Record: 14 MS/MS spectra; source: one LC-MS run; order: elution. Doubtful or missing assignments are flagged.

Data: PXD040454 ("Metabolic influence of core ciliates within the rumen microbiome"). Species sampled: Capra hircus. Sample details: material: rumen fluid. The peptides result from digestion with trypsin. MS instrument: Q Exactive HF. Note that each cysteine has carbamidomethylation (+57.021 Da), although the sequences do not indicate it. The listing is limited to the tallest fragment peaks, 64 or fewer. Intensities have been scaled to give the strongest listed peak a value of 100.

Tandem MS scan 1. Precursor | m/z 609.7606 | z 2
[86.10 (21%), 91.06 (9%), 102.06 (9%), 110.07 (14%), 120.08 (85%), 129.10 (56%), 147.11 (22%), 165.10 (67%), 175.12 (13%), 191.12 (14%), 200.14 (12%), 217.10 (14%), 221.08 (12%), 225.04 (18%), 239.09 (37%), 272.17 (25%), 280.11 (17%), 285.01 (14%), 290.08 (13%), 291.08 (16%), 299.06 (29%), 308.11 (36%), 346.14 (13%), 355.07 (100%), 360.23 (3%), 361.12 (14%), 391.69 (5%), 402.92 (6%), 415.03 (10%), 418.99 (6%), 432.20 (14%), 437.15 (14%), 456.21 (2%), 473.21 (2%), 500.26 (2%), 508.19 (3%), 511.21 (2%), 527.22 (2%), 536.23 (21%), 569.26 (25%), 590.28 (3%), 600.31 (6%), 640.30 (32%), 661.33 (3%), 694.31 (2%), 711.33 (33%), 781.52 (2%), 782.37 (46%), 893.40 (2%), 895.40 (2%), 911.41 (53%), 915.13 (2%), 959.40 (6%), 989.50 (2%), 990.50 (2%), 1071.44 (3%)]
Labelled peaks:
y1+ 175.12
y2+ 272.17
y3+ 432.20
y4+ 569.26
y5+ 640.30
y6+ 711.33
y7+ 782.37
y7++ 391.69
y8+ 911.41
y8++ 456.21
y9+ 1071.44
y9++ 536.23
b2+ 308.11
b3+ 437.15
b4+ 508.19
y6-NH3+ 694.31
y8-H2O+ 893.40
y9-H2O++ 527.22
a2+ 280.11
int(CE) 290.08
int(CEA) 361.12
Imm-E 102.06
Imm-H 110.07
Imm-F 120.08
Possible identities: {"FCEAAAHCPR": 0.99}

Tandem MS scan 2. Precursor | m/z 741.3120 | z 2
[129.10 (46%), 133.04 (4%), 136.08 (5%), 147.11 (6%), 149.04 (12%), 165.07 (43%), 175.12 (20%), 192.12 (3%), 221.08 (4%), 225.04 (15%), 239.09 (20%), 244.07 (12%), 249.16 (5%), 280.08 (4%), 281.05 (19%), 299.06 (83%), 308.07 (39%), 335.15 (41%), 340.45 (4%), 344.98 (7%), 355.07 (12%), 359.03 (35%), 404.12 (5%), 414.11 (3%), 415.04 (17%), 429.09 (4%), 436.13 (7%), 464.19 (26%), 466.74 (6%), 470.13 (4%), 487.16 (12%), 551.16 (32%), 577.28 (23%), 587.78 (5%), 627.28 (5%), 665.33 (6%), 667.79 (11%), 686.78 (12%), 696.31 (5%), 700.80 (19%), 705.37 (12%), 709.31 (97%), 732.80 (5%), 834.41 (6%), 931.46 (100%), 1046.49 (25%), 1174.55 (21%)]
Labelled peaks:
y1+ 175.12
y2+ 335.15
y3+ 464.19
y4+ 577.28
y5+ 705.37
y6+ 834.41
y7+ 931.46
y8+ 1046.49
y9+ 1174.55
y9++ 587.78
y10++ 667.79
b2+ 308.07
b3+ 436.13
b4+ 551.16
b2-CH4SO+ 244.07
b4-CH4SO+ 487.16
a2+ 280.08
precursor-CH4SO++ 709.31
precursor-NH3++ 732.80
int(CQD) 404.12
Imm-C(cam) 133.04
Possible identities: {"M(ox)CQDPEKIECR": 0.99}

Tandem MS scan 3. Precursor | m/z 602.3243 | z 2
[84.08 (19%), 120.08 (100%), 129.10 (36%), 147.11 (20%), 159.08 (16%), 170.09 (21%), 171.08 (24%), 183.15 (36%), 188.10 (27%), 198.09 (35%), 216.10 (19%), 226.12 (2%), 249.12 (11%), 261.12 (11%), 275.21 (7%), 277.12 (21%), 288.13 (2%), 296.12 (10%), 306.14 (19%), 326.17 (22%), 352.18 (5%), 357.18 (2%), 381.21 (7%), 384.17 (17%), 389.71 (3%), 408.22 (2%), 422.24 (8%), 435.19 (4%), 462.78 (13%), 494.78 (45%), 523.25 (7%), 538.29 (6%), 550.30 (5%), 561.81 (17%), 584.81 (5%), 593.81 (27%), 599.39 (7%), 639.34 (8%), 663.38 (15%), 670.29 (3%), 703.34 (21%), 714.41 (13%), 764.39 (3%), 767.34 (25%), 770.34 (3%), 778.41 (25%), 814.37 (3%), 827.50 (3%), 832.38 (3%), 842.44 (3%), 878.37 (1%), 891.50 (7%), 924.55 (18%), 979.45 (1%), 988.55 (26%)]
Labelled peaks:
y1+ 147.11
y2+ 275.21
y3+ 422.24
y4+ 550.30
y5+ 663.38
y6+ 778.41
y6++ 389.71
y7+ 891.50
y8+ 988.55
y8++ 494.78
y9++ 538.29
b2+ 216.10
y1-H2O+ 129.10
y5-CH4SO+ 599.39
y6-CH4SO+ 714.41
y7-CH4SO+ 827.50
y8-CH4SO+ 924.55
y8-CH4SO++ 462.78
b2-H2O+ 198.09
b3-NH3+ 296.12
b4-H2O+ 408.22
b5-H2O+ 523.25
b7-H2O+ 764.39
a2+ 188.10
precursor-NH3++ 593.81
int(PID) 326.17
int(DLQ) 357.18
Imm-K-NH3 84.08
Possible identities: {"QSPIDLQM(ox)KK": 0.99}

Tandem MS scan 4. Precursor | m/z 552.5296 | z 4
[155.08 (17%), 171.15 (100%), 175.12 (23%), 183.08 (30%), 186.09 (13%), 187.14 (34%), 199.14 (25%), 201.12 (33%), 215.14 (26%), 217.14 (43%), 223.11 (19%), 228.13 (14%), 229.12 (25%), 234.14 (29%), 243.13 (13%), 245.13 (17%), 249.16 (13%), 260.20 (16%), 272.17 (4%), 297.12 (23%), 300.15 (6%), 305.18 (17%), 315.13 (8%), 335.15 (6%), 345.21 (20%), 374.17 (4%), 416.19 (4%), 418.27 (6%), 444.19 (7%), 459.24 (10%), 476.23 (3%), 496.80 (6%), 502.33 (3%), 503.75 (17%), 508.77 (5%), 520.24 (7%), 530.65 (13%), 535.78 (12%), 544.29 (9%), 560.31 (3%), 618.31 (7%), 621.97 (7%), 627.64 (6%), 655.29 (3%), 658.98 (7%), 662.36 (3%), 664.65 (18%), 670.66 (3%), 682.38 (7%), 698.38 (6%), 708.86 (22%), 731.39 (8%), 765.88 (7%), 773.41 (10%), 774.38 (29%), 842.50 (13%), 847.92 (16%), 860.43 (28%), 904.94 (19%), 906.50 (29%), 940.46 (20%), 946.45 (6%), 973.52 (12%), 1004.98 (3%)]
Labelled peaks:
y2+ 234.14
y3+ 305.18
y4+ 418.27
y6+ 682.38
y12++ 708.86
y13++ 774.38
y14++ 847.92
y15++ 904.94
y16++ 940.46
y17++ 1004.98
b2+ 199.14
y4-NH3++ 201.12
y13-NH3++ 765.88
a2+ 171.15
int(EAN-H2O) 297.12
int(VEA) 300.15
int(EAN) 315.13
Possible identities: {"VVEANFMSRPHQEYTLASK": 0.99}

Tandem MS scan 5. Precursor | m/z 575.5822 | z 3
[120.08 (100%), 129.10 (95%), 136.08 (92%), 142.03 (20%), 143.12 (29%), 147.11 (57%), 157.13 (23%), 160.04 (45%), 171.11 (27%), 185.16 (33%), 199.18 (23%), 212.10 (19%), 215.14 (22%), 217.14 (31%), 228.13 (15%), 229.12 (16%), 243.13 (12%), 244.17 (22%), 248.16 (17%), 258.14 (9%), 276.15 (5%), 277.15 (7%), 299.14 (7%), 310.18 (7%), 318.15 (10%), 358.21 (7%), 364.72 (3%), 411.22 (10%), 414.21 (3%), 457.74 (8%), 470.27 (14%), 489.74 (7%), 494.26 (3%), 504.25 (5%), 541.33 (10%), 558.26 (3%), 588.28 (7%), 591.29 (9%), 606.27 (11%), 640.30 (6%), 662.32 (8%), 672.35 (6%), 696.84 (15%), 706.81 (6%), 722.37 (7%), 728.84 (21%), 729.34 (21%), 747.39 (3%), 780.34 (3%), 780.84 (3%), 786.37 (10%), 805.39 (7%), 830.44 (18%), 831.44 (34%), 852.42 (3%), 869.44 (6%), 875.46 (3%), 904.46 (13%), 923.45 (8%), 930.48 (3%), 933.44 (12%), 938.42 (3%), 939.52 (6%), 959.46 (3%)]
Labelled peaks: no ion series assigned
Possible identities: unassigned

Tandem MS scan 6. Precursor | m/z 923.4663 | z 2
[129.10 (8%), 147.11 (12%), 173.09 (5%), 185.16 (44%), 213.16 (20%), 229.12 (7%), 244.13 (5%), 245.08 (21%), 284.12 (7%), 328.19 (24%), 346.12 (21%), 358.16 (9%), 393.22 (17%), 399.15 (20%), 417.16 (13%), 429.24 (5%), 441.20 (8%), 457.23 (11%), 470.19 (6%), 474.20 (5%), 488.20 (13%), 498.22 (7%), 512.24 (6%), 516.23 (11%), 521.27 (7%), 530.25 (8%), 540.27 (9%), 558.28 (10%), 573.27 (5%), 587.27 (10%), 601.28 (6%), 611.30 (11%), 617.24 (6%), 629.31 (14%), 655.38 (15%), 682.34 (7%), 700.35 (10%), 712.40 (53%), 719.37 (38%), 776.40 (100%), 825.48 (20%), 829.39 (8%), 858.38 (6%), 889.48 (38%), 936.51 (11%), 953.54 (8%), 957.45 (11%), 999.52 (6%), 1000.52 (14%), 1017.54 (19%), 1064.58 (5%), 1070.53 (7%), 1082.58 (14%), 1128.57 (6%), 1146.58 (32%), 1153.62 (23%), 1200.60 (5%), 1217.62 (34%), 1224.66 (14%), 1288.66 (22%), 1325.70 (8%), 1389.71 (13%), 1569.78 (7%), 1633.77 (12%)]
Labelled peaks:
y1+ 147.11
y3+ 393.22
y4+ 521.27
y6+ 719.37
y7+ 776.40
y8+ 889.48
y9+ 1017.54
y10+ 1146.58
y11+ 1217.62
y12+ 1288.66
y13+ 1389.71
y15+ 1633.77
b2+ 213.16
b3+ 328.19
b4+ 457.23
b5+ 558.28
b6+ 629.31
b7+ 700.35
b8+ 829.39
b9+ 957.45
b10+ 1070.53
y1-H2O+ 129.10
y6-CH4SO+ 655.38
y7-CH4SO+ 712.40
y8-CH4SO+ 825.48
y9-CH4SO+ 953.54
y9-H2O+ 999.52
y9-NH3+ 1000.52
y10-CH4SO+ 1082.58
y10-H2O+ 1128.57
y11-CH4SO+ 1153.62
y11-NH3+ 1200.60
y12-CH4SO+ 1224.66
y13-CH4SO+ 1325.70
y15-CH4SO+ 1569.78
b5-H2O+ 540.27
b6-H2O+ 611.30
b7-H2O+ 682.34
a2+ 185.16
a4+ 429.24
int(TA) 173.09
int(ID) 229.12
int(TAA) 244.13
int(DE) 245.08
int(DET) 346.12
int(IDE) 358.16
int(DETA) 417.16
int(PTQM(ox)) 474.20
int(PTQM(ox)V) 573.27
Possible identities: {"VIDETAAEQLGPTQM(ox)VK": 0.99}

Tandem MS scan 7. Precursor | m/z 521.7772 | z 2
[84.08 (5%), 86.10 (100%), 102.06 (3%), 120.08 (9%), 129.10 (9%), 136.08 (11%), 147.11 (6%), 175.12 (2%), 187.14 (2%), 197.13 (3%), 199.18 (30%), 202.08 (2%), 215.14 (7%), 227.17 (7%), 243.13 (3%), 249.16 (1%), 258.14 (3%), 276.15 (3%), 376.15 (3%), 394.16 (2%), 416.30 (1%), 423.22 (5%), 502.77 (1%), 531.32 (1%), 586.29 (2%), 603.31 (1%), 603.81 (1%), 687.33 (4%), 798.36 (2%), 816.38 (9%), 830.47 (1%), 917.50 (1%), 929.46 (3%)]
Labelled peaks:
y1+ 147.11
y2+ 276.15
y3+ 423.22
y4+ 586.29
y5+ 687.33
y6+ 816.38
y7+ 929.46
b2+ 227.17
y1-H2O+ 129.10
y2-H2O+ 258.14
y6-H2O+ 798.36
a2+ 199.18
int(IE-CO) 215.14
int(IE) 243.13
int(ETY-H2O) 376.15
int(ETY) 394.16
Imm-K-NH3 84.08
Imm-L/I 86.10
Imm-E 102.06
Imm-F 120.08
Imm-Y 136.08
Possible identities: {"IIETYFEK": 0.98}

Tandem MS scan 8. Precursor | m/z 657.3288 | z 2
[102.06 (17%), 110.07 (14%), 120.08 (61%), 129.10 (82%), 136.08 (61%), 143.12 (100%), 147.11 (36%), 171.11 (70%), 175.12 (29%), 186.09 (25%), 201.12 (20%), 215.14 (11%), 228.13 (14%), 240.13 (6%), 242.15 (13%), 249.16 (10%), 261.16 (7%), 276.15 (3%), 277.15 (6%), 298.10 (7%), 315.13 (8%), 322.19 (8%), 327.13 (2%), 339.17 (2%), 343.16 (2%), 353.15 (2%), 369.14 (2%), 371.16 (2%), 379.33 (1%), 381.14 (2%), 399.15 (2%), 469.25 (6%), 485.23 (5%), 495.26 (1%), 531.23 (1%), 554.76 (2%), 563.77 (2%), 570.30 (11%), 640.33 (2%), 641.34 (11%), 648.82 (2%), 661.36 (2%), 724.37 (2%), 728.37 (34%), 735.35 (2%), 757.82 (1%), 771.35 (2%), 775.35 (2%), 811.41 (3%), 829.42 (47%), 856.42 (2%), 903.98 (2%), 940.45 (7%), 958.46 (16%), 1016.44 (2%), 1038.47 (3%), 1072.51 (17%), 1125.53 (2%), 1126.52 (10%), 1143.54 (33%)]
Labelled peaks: no ion series assigned
Possible identities: unassigned

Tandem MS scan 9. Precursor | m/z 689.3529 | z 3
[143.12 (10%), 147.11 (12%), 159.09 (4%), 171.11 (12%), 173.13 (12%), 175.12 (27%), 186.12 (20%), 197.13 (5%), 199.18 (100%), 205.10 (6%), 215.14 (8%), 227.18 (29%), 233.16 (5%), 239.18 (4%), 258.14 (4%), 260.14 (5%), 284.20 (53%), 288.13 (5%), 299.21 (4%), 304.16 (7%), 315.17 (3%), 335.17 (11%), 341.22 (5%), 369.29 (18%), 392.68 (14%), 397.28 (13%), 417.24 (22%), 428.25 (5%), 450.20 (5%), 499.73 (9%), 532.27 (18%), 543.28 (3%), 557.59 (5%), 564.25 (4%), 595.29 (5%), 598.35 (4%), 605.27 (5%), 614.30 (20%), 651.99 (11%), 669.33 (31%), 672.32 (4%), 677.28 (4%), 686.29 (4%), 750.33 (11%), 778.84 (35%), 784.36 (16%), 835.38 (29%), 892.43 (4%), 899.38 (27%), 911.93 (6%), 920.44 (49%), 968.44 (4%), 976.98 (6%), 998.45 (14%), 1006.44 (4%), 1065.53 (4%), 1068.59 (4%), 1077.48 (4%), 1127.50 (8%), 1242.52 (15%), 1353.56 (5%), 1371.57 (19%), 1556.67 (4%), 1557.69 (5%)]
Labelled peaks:
y1+ 175.12
y2+ 304.16
y3+ 417.24
y4+ 532.27
y5+ 669.33
y5++ 335.17
y6+ 784.36
y6++ 392.68
y7+ 899.38
y7++ 450.20
y8+ 998.45
y8++ 499.73
y9+ 1127.50
y9++ 564.25
y10+ 1242.52
y11+ 1371.57
y11++ 686.29
y12++ 750.33
y13+ 1556.67
y13++ 778.84
y14++ 835.38
y16++ 920.44
y17++ 976.98
b2+ 227.18
b3+ 284.20
b4+ 397.28
b10+ 1068.59
y11-H2O+ 1353.56
y11-H2O++ 677.28
y16-NH3++ 911.93
a2+ 199.18
a4+ 369.29
int(IG-CO) 143.12
int(IG) 171.11
int(GK) 186.12
int(KE) 258.14
int(LGK) 299.21
int(GKE) 315.17
int(GLLG) 341.22
int(LGKE) 428.25
y13+ 13C 1557.69
Possible identities: {"LIGLLGKEDEVDDHDLER": 0.99}

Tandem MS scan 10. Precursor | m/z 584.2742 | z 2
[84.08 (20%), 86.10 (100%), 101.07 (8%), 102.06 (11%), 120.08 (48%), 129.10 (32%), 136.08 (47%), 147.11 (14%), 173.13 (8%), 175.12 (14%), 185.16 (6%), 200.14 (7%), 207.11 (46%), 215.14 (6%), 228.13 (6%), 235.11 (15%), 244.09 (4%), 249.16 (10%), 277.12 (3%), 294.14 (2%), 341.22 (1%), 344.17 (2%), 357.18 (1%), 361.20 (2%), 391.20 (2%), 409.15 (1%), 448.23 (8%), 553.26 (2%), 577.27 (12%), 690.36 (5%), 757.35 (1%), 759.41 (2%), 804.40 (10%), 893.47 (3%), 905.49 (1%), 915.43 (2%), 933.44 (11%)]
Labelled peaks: no ion series assigned
Possible identities: no reliable match

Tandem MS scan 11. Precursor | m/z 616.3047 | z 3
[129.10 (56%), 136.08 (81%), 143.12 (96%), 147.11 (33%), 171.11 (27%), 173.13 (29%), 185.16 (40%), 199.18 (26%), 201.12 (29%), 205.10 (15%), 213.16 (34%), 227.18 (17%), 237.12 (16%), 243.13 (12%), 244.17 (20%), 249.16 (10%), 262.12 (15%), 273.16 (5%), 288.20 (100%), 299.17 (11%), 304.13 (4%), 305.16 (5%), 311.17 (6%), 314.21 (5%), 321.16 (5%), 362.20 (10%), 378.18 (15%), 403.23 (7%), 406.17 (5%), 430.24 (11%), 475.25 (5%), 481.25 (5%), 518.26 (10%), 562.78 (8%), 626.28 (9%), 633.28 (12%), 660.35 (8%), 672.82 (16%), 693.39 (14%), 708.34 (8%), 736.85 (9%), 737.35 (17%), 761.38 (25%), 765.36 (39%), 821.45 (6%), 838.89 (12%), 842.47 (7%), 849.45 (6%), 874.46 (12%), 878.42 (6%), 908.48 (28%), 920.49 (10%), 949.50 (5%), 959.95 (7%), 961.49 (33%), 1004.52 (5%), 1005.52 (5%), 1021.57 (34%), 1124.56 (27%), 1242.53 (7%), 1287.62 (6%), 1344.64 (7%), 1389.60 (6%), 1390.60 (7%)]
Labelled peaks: no ion series assigned
Possible identities: no peptide assigned

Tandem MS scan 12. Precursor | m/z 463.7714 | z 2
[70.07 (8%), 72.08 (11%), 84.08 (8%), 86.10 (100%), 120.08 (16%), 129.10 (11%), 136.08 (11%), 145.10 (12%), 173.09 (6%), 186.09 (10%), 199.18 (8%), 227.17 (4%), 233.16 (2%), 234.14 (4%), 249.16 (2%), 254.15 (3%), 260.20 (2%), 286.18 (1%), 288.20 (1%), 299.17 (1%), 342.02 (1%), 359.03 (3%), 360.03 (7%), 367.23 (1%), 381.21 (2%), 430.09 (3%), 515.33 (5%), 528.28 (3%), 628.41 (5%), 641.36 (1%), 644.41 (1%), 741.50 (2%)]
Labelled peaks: no ion series assigned
Possible identities: unknown

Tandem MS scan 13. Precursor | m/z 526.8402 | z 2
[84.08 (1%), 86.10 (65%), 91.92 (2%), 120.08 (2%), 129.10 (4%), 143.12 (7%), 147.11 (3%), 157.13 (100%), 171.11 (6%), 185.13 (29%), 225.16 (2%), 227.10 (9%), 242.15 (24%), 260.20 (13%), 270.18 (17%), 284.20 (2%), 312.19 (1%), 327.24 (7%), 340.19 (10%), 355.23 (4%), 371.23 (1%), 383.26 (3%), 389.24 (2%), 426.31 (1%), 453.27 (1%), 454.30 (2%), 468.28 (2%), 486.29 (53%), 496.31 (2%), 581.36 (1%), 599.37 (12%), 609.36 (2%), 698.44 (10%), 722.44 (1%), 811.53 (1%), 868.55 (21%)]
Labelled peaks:
y1+ 147.11
y3+ 389.24
y5+ 599.37
y6+ 698.44
y7+ 811.53
y8+ 868.55
b2+ 185.13
b3+ 242.15
b4+ 355.23
b5+ 454.30
y1-H2O+ 129.10
y3-H2O+ 371.23
y5-H2O+ 581.36
a2+ 157.13
a4+ 327.24
a5+ 426.31
int(GI-CO) 143.12
int(GI) 171.11
int(GIV) 270.18
int(PLLE) 453.27
Imm-K-NH3 84.08
Imm-L/I 86.10
Possible identities: {"LAGIVPLLEK": 0.60, "LAGIPVLLEK": 0.15}
The order of two neighbouring residues is in doubt.

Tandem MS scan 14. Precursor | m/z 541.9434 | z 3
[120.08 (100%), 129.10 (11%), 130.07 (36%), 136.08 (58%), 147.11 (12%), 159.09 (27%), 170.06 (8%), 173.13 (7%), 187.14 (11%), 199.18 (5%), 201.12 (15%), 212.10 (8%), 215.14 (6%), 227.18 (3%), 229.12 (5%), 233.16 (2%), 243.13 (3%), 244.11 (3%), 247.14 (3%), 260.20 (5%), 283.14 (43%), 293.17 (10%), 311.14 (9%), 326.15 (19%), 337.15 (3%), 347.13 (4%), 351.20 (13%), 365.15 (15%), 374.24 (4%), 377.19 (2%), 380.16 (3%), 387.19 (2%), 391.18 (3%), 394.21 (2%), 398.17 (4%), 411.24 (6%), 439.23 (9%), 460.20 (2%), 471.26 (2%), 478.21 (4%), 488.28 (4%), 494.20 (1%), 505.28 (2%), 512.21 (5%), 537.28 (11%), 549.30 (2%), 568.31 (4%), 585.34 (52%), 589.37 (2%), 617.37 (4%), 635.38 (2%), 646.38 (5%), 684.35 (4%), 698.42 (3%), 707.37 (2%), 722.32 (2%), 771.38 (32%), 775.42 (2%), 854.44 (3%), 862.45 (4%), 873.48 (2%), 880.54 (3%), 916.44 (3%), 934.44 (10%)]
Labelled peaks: no ion series assigned
Possible identities: no peptide assigned